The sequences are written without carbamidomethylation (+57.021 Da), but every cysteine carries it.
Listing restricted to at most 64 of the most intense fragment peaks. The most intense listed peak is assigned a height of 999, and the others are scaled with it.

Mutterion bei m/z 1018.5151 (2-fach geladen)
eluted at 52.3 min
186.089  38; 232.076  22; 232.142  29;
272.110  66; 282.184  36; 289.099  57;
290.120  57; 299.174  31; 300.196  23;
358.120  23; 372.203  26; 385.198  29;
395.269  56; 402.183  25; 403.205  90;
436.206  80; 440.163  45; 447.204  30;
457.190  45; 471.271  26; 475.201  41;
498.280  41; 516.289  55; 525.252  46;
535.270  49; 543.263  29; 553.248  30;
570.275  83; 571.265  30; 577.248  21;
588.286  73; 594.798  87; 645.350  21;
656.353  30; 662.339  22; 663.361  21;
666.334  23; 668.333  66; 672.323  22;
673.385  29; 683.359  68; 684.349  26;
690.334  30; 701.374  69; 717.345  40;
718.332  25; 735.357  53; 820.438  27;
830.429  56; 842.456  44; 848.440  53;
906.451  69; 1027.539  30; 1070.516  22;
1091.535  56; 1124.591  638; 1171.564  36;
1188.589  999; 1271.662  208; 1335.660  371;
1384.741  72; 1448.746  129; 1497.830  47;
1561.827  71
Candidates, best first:
1) QCSVLLFPGQGSQVVGM(ox)GR (prob. 99%)
Modified residues: oxidation on M17 | Explained intensity: 80% | Cleavages seen: 9 of 18 | Organism: Homo sapiens
Peak identities: 1188.589: y12, 1124.591: y12-CH4SO, 1335.660: y13, 1271.662: y13-CH4SO, 1448.746: y14, 403.205: int(VVGM(ox)), 594.798: y12^2, 570.275: b5-H2O, 588.286: b5, 1384.741: y14-CH4SO, 1561.827: y15, 906.451: y9, 701.374: b6, 683.359: b6-H2O, 668.333: y13^2, 289.099: b2, 1091.535: y11, 830.429: b7-H2O, 848.440: b7, 535.270: y5, 1497.830: y15-CH4SO, 457.190: b4-H2O, 842.456: y9-CH4SO, 475.201: b4, 186.089: int(GQ), 282.184: int(SVL-H2O), 1171.564: y12-NH3, 571.265: b5-NH3, 1027.539: y11-CH4SO, 447.204: a4, 232.142: y2, 684.349: b6-NH3, 372.203: y4-CH4SO, 471.271: y5-CH4SO, 300.196: int(SVL), 358.120: b3-H2O

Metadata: Sampled organism(s): Homo sapiens. MS/MS fragmentation: HCD.